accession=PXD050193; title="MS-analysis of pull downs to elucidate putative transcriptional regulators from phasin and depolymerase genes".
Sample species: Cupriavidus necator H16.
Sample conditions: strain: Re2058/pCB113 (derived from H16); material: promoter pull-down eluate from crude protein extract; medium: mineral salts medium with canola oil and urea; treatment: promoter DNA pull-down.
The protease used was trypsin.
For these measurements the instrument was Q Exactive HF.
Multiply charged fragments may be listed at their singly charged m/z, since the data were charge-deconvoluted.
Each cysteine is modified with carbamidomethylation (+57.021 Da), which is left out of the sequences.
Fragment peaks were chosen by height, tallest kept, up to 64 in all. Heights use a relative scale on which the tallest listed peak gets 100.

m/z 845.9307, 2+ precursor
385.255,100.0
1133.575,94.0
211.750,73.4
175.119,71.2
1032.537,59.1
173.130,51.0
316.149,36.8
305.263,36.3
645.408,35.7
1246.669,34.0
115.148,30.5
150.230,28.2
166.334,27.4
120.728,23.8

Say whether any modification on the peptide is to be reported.
None to report.

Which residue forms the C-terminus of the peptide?
Arginine, symbol R.

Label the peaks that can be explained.
- a2, 173.130
- y1, 175.119
- b3, 316.149
- y3, 385.255
- y5, 645.408
- y8, 1032.537
- y9, 1133.575
- y10, 1246.669

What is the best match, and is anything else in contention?
#1 LSDELTEEEFLPLR [99%]